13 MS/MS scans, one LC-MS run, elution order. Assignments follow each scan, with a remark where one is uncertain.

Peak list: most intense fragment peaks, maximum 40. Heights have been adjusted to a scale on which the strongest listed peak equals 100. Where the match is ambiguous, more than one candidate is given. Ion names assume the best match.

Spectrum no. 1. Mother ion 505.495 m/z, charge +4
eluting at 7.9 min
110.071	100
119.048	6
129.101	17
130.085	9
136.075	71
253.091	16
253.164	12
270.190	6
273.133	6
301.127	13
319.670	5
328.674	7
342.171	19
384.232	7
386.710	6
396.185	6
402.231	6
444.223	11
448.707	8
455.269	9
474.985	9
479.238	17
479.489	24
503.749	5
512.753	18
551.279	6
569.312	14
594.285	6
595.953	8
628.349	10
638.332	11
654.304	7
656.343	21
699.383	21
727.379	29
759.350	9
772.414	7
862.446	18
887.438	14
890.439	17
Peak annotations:
m/z 402.231: y4
m/z 270.190: b2 +LR
m/z 384.232: b3 +N
m/z 455.269: b4 +A
m/z 569.312: b5 +N
m/z 656.343: b6 +S
m/z 328.674: b6^2+
m/z 727.379: b7 +A
m/z 890.439: b8 +Y
m/z 129.101: y1-H2O
m/z 130.085: y1-NH3
m/z 253.164: b2-NH3
m/z 638.332: b6-H2O
m/z 319.670: b6-H2O^2+
m/z 628.349: a6
m/z 699.383: a7
m/z 862.446: a8
m/z 110.071: H immonium
m/z 136.075: Y immonium
First choice: LRNANSAYH(+57.02)DSVTMPASK
How sure: 0.35
Next best: LRNANSAYHDSVTM(+57.02)PASK (0.30); LRNANSAYHD(+57.02)SVTMPASK (0.05)
Precursor neutral mass: 2017.951 Da

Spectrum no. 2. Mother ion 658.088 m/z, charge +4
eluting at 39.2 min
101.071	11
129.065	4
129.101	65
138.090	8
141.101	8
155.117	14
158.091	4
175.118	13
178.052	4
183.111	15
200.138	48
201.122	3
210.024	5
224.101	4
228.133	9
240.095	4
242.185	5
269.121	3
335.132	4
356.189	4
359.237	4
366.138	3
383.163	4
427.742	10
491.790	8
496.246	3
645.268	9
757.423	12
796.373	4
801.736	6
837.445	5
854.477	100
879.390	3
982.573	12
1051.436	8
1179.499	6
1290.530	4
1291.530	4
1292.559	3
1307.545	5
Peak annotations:
m/z 175.118: y1 +R
m/z 359.237: y3 +AL
m/z 757.423: y7
m/z 854.477: y8 +P
m/z 427.742: y8^2+
m/z 982.573: y9 +K
m/z 491.790: y9^2+
m/z 228.133: b2 +NL
m/z 356.189: b3 +Q
m/z 158.091: y1-NH3
m/z 837.445: y8-NH3
m/z 200.138: a2
m/z 129.065: internal-GA
m/z 242.185: internal-IK
m/z 269.121: internal-PGN
m/z 383.163: internal-PGNN
m/z 496.246: internal-PGNNL
m/z 101.071: Q immonium
First choice: NLQQGDRVEN(-17.03)GPGADIKPGNNLALR
How sure: 0.30
Next best: NLQQ(-17.03)GDRVENGPGADIKPGNNLALR (0.05)
Precursor neutral mass: 2628.323 Da

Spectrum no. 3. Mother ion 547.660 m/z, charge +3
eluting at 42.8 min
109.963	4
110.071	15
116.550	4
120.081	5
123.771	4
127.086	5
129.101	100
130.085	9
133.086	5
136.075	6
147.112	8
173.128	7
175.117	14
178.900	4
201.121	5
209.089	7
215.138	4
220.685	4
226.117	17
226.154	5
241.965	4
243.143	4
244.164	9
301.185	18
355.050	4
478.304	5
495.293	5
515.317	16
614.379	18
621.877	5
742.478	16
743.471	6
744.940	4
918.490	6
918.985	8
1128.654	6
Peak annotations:
m/z 147.112: y1 +K
m/z 244.164: y2 +P
m/z 301.185: y3 +G
m/z 515.317: y5 +TI
m/z 614.379: y6 +V
m/z 742.478: y7 +K
m/z 1128.654: y11
m/z 130.085: y1-NH3
m/z 226.154: y2-H2O
m/z 495.293: b5-NH3
m/z 129.101: a2
m/z 243.143: a3
m/z 173.128: internal-TV-CO
m/z 201.121: internal-TV
m/z 215.138: internal-TI
First choice: GVNKLADTVKVTIGPK via the M+1 peak
How sure: 0.90
Molecular formula: C73H130N20O22
Theoretical neutral mass: 1638.9669 Da
Share of listed intensity explained: 62%
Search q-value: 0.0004
Precursor neutral mass: 1639.958 Da (M+1 peak)
Residues whose order the peaks leave open: G1-L5, A6-V9, T12-I13

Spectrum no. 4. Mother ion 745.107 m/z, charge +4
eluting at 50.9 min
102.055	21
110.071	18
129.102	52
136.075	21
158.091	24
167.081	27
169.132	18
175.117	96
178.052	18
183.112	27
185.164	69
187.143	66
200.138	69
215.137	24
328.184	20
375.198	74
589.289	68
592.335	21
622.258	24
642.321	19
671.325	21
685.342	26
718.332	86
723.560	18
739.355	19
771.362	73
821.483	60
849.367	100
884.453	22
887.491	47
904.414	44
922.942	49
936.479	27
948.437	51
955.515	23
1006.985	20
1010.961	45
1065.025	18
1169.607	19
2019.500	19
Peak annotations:
m/z 175.117: y1 +R
m/z 375.198: y3 +AE
m/z 589.289: y5 +VD
m/z 718.332: y6 +E
m/z 849.367: y7 +M
m/z 948.437: y8 +V
m/z 642.321: b6
m/z 771.362: b7 +E
m/z 884.453: b8 +I
m/z 685.342: b12^2+
m/z 922.942: b16^2+
m/z 158.091: y1-NH3
m/z 102.055: E immonium
m/z 110.071: H immonium
m/z 136.075: Y immonium
First choice: DGRAIEEIGKYHPTYNPSVMEVDAER via the M+1 peak
How sure: 0.90
Molecular formula: C128H198N36O44S
Theoretical neutral mass: 2975.4083 Da
Share of listed intensity explained: 48%
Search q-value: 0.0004
Precursor neutral mass: 2976.399 Da (M+1 peak)
Residues whose order the peaks leave open: D1-E6, G9-H12, P13-N16, P17-S18, V22-D23, A24-E25

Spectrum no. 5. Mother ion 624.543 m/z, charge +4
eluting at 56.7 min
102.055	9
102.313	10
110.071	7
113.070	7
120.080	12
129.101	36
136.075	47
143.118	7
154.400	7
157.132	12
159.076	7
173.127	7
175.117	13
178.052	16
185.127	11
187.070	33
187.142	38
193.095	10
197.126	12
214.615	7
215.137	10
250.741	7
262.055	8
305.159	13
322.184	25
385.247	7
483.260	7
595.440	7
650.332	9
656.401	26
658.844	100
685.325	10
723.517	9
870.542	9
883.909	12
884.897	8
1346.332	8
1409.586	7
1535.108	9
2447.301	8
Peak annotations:
m/z 175.117: y1 +R
m/z 322.184: y2 +F
m/z 685.325: y5 +SFE
m/z 658.844: y11^2+
m/z 883.909: y15^2+
m/z 185.127: b2 +IA
m/z 305.159: y2-NH3
m/z 650.332: y11-NH3^2+
m/z 157.132: a2
m/z 159.076: internal-AD-CO
m/z 187.070: internal-AD
m/z 102.055: E immonium
m/z 110.071: H immonium
m/z 120.080: F immonium
m/z 136.075: Y immonium
First choice: IADGEELGYDDPALRGHSFEFR via the M+1 peak
How sure: 0.90
Molecular formula: C110H160N30O37
Theoretical neutral mass: 2493.1561 Da
Share of listed intensity explained: 53%
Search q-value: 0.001
Precursor neutral mass: 2494.143 Da (M+1 peak)
Residues whose order the peaks leave open: I1-A2, D3-L7, G8-D11, P12-H17, S18-E20

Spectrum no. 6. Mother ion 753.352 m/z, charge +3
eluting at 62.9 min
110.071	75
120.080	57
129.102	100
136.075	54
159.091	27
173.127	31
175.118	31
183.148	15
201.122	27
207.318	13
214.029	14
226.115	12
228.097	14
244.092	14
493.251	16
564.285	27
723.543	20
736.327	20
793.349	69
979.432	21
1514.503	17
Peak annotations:
m/z 175.118: y1 +R
m/z 493.251: y4 +FGN
m/z 564.285: y5 +A
m/z 736.327: y7 +GD
m/z 793.349: y8 +G
m/z 979.432: y9 +W
m/z 201.122: b2 +LS
m/z 173.127: a2
m/z 244.092: internal-GDA
m/z 110.071: H immonium
m/z 120.080: F immonium
m/z 136.075: Y immonium
m/z 159.091: W immonium
First choice: LSTSGTFIHGNYWGGDAFGNR via the M+1 peak
How sure: 0.90
Molecular formula: C101H141N29O31
Theoretical neutral mass: 2256.0348 Da
Share of listed intensity explained: 70%
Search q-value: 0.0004
Precursor neutral mass: 2257.034 Da (M+1 peak)
Residues whose order the peaks leave open: L1-S2, T3-Y12, G15-D16, F18-N20

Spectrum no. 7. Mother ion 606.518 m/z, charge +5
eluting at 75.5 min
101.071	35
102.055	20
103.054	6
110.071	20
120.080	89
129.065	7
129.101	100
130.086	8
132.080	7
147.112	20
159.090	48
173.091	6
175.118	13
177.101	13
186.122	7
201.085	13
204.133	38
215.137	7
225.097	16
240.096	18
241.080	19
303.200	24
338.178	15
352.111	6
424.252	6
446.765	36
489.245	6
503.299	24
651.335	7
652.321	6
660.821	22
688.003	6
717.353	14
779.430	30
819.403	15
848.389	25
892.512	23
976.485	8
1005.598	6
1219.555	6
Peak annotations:
m/z 147.112: y1 +K
m/z 204.133: y2 +G
m/z 303.200: y3 +V
m/z 848.389: y8
m/z 976.485: y9 +K
m/z 660.821: y12^2+ +TGW
m/z 717.353: y13^2+ +I
m/z 819.403: y15^2+ +GF
m/z 779.430: b7
m/z 892.512: b8 +I
m/z 446.765: b8^2+
m/z 1005.598: b9 +L
m/z 503.299: b9^2+
m/z 129.101: y1-H2O
m/z 130.086: y1-NH3
m/z 186.122: y2-H2O
m/z 173.091: internal-AE-CO
m/z 201.085: internal-AE
m/z 215.137: internal-IT
m/z 225.097: internal-SH
m/z 338.178: internal-SHI
m/z 101.071: Q immonium
m/z 102.055: E immonium
m/z 110.071: H immonium
m/z 120.080: F immonium
m/z 159.090: W immonium
First choice: IKSHIAEILQQEGFITGWKTEDAEVGK via the M+1 peak
How sure: 0.85
Molecular formula: C136H215N35O43
Theoretical neutral mass: 3026.5713 Da
Share of listed intensity explained: 84%
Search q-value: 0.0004
Precursor neutral mass: 3027.554 Da (M+1 peak)
Residues whose order the peaks leave open: I1-E7, Q10-E12, G13-F14, T16-W18, T20-E24

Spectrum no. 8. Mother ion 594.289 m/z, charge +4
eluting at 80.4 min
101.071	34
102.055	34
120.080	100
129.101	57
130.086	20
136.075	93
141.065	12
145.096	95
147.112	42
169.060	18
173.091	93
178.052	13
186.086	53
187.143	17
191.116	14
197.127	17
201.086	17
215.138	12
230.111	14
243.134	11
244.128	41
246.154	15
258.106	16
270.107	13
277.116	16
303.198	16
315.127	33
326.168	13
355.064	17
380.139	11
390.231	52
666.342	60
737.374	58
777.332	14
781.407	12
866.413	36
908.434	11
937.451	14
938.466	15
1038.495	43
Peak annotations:
m/z 147.112: y1 +K
m/z 303.198: y3 +GV
m/z 390.231: y4 +S
m/z 666.342: y6 +FE
m/z 737.374: y7 +A
m/z 866.413: y8 +E
m/z 937.451: y9 +A
m/z 1038.495: y10 +T
m/z 173.091: b2 +TA
m/z 244.128: b3 +A
m/z 908.434: b9
m/z 129.101: y1-H2O
m/z 130.086: y1-NH3
m/z 777.332: b8-H2O
m/z 145.096: a2
m/z 186.086: internal-GQ
m/z 187.143: internal-TL-CO
m/z 197.127: internal-TL-H2O
m/z 201.086: internal-AE
m/z 215.138: internal-TL
m/z 230.111: internal-AAS
m/z 243.134: internal-EI
m/z 258.106: internal-QE
m/z 277.116: internal-FE
m/z 315.127: internal-GQE
m/z 380.139: internal-SEY
m/z 101.071: Q immonium
m/z 102.055: E immonium
m/z 120.080: F immonium
m/z 136.075: Y immonium
First choice: TAAASEYTLGQEITAEAFESGVK via the M+1 peak
How sure: 0.99
Molecular formula: C103H161N25O39
Theoretical neutral mass: 2372.1384 Da
Share of listed intensity explained: 89%
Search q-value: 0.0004
Precursor neutral mass: 2373.127 Da (M+1 peak)
Residues whose order the peaks leave open: T1-A2, A4-L9, G10-I13, F18-E19, G21-V22

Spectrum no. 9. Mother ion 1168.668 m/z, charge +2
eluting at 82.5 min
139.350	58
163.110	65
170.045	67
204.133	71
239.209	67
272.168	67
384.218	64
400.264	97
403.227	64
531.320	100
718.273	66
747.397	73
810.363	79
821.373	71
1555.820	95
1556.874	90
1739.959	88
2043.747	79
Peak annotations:
m/z 204.133: y2 +GK
m/z 403.227: y4 +QA
m/z 531.320: y5 +K
m/z 747.397: y7 +TD
m/z 1555.820: y15
m/z 1739.959: y17 +AI
First choice: VLGGLGVAIISTSHGLLTDKQAGK via the M+1 peak
How sure: 0.90
Molecular formula: C103H179N29O32
Theoretical neutral mass: 2334.3271 Da
Share of listed intensity explained: 36%
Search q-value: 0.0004
Precursor neutral mass: 2335.321 Da (M+1 peak)
Residues whose order the peaks leave open: V1-V7, A8-I9, I10-L17, T18-D19, Q21-A22, G23-K24

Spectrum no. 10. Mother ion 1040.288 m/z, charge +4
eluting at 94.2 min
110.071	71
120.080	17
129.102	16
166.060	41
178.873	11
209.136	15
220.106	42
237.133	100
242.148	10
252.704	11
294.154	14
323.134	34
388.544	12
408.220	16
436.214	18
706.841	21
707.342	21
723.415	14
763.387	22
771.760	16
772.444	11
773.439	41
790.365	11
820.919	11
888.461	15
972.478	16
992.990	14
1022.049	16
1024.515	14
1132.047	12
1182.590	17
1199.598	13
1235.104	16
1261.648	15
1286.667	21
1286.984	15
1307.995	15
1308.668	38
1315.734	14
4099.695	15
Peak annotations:
m/z 773.439: y7
m/z 888.461: y8 +D
m/z 1024.515: y17^2+
m/z 237.133: b2 +VH
m/z 294.154: b3 +G
m/z 706.841: b13^2+
m/z 763.387: b14^2+ +I
m/z 1261.648: b34^3+
m/z 209.136: a2
m/z 110.071: H immonium
m/z 120.080: F immonium
m/z 707.342: b13^2+ M+1
First choice: VHGSALFERGETQILGVTTLNMLRM(+15.99)EQQLDTLSPVTR via the M+1 peak
How sure: 0.30
Next best: VHGSALFERGETQILGVTTLNM(+15.99)LRMEQQLDTLSPVTR via the M+1 peak (0.25); VHGSALFERGETQILGVTTLN(+0.98)M(+15.99)LRMEQQLDTLSPVTR (0.05)
Precursor neutral mass: 4157.123 Da (M+1 peak)

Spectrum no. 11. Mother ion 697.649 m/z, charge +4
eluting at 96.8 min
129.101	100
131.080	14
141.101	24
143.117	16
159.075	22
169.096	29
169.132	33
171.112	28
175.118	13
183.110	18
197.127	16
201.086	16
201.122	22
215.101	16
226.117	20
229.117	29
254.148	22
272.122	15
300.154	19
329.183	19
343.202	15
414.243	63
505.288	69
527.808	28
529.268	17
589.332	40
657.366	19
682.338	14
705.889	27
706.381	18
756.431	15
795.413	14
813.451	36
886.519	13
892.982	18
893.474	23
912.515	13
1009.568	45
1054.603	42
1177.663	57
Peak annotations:
m/z 175.118: y1 +R
m/z 343.202: y3 +PA
m/z 414.243: y4 +A
m/z 529.268: y5 +D
m/z 657.366: y6 +K
m/z 756.431: y7 +V
m/z 813.451: y8 +G
m/z 912.515: y9 +V
m/z 1009.568: y10 +P
m/z 505.288: y10^2+
m/z 1177.663: y12 +PA
m/z 589.332: y12^2+
m/z 159.075: b2 +TG
m/z 329.183: b4 +LG
m/z 254.148: b3-H2O
m/z 131.080: a2
m/z 141.101: internal-PA-CO
m/z 143.117: internal-GL-CO
m/z 169.096: internal-PA
m/z 169.132: internal-VP-CO
m/z 171.112: internal-GL
m/z 197.127: internal-VP
m/z 201.086: internal-AE
m/z 201.122: internal-LD-CO
m/z 215.101: internal-VD
m/z 229.117: internal-LD
m/z 272.122: internal-GVD
m/z 300.154: internal-VAE
First choice: TGLGVDVLLDKVVAEVPAPVGVKDAPAR via the M+2 peak
How sure: 0.90
Molecular formula: C125H213N33O38
Theoretical neutral mass: 2784.5749 Da
Share of listed intensity explained: 69%
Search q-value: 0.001
Precursor neutral mass: 2786.567 Da (M+2 peak)
Residues whose order the peaks leave open: T1-G2, L3-G4, V5-V16, P17-A18, P26-A27

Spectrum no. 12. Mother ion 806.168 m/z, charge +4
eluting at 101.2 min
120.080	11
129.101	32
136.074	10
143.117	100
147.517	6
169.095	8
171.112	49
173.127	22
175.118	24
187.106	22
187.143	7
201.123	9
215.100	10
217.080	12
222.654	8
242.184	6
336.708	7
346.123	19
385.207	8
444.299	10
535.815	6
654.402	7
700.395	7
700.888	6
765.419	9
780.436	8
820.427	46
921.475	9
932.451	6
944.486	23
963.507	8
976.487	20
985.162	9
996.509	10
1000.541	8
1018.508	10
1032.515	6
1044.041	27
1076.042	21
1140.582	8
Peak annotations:
m/z 175.118: y1 +R
m/z 444.299: y3 +RL
m/z 222.654: y3^2+
m/z 336.708: y5^2+ +LD
m/z 535.815: y9^2+
m/z 700.395: y12^2+ +SIE
m/z 1032.515: y18^2+
m/z 1076.042: y19^2+ +S
m/z 171.112: b2 +AV
m/z 385.207: b4 +VD
m/z 654.402: y5-H2O
m/z 1044.041: y19-CH4SO^2+
m/z 1140.582: b11-NH3
m/z 143.117: a2
m/z 242.184: a3
m/z 169.095: internal-VS-H2O
m/z 173.127: internal-SL-CO
m/z 187.106: internal-VS
m/z 201.123: internal-SL
m/z 215.100: internal-VD
m/z 217.080: internal-SE
m/z 346.123: internal-SEE
First choice: AVVDVSEELKSLSSTM(+15.99)ESIEAVLDLDRLR via the M+1 peak
How sure: 0.90
Molecular formula: C136H234N36O51S
Theoretical neutral mass: 3219.6544 Da
Share of listed intensity explained: 62%
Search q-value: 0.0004
Precursor neutral mass: 3220.643 Da (M+1 peak)
Residues whose order the peaks leave open: A1-V2, V3-D4, V5-K10, L12-E17, S18-E20, A21-D24, L25-D26, R27-L28

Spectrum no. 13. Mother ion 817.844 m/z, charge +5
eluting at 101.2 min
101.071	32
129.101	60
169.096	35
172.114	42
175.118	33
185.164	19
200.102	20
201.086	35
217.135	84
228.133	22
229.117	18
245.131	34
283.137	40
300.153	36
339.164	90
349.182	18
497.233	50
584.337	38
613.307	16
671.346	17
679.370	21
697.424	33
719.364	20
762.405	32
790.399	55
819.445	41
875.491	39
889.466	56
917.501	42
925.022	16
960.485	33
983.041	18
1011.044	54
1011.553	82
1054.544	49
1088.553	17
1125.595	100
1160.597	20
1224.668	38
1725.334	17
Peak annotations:
m/z 175.118: y1 +R
m/z 917.501: y8
m/z 1054.544: y9 +H
m/z 1125.595: y10 +A
m/z 1224.668: y11 +V
m/z 762.405: y14^2+ +DAL
m/z 875.491: y16^2+ +LI
m/z 925.022: y17^2+ +V
m/z 1011.044: y19^2+ +GD
m/z 245.131: b2 +ML
m/z 217.135: a2
m/z 283.137: internal-PAN
m/z 300.153: internal-IDA
m/z 497.233: internal-PANVD
m/z 1011.553: y19^2+ M+1
First choice: MLAEDVVIDGKVIAPANVDLGDVLIDALVAHGVEEVKTR via the M+1 peak
How sure: 0.85
Molecular formula: C180H303N47O58S
Theoretical neutral mass: 4083.1926 Da
Share of listed intensity explained: 48%
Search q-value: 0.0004
Precursor neutral mass: 4084.184 Da (M+1 peak)
Residues whose order the peaks leave open: M1-L2, A3-L20, G21-D22, D26-L28, G32-T38

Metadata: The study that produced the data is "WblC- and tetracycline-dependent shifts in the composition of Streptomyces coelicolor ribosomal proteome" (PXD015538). The material is from Streptomyces coelicolor A3(2). The study tests whether the antibiotic-responsive transcription factor WblC (WhiB7) changes the protein composition of ribosomes during tetracycline stress in Streptomyces coelicolor. 70S ribosome fractions from untreated wild type, tetracycline-treated wild type and tetracycline-treated ΔwblC cells were compared by label-free quantitative proteomics. Recorded for this sample: strain: A3(2); material: 70S ribosome fraction; genotype: wild type; treatment: untreated. Enzyme used for proteolysis: trypsin. These are HCD spectra acquired on Q Exactive.